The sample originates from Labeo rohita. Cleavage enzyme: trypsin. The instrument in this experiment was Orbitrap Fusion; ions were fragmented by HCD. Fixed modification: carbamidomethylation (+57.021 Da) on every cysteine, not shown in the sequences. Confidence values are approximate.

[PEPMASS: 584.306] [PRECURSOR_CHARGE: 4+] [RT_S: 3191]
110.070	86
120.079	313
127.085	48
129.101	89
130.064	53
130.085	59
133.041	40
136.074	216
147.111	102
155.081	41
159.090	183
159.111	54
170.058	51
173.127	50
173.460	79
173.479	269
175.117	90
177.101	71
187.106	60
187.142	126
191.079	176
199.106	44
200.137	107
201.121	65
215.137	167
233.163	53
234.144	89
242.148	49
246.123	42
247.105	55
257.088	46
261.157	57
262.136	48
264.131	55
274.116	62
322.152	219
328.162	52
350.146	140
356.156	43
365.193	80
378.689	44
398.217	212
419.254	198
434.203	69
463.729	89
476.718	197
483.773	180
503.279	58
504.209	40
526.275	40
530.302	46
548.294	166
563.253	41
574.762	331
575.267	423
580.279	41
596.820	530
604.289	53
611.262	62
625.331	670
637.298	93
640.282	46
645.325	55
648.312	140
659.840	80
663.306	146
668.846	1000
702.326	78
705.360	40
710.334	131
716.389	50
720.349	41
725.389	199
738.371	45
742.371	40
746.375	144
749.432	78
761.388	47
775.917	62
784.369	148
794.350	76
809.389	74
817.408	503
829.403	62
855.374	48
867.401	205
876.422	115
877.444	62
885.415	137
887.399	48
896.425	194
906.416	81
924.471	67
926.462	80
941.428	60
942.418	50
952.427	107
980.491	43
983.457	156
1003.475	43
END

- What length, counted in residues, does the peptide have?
  The peptide is 22 residues long.

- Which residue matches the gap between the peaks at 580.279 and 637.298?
  The distance between the peaks is 57.019, which fits the residue mass of glycine (G), 57.021.

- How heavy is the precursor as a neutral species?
  Computed: 2333.195 Da. Method: (m/z − 1.00728) × 4.

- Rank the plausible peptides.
  NLHQSGFTLSGPEEAPIRPAGR (99%)

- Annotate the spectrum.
  imm H at 110.070, imm F at 120.079, internal-GP-28 at 127.085, internal-GP at 155.081, internal-LS-28 at 173.127, y1 at 175.117, internal-TL-28 at 187.142, a2 at 200.137, internal-LS at 201.121, internal-TL at 215.137, b3 at 365.193, y11(3+) at 398.217, y8(2+) at 419.254, b8-18(2+) at 434.203, y9(2+) at 483.773, y10(2+) at 548.294, b5-17 at 563.253, b5 at 580.279, y11(2+) at 596.820, y12(2+) at 625.331, b6 at 637.298, y13-18(2+) at 659.840, y13(2+) at 668.846, y14-18(2+) at 716.389, y14(2+) at 725.389, y7-17 at 749.432, y15(2+) at 775.917, b7 at 784.369, b8-18 at 867.401, b8 at 885.415, b9-18 at 980.491

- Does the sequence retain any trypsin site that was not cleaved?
  Count: 0.

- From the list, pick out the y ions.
  y1, y8, y9, y10, y11, y12, y13, y14 and y15.

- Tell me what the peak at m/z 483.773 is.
  m/z 483.773 is identified as y9(2+), representing the last 9 residues (EAPIRPAGR), charge 2+.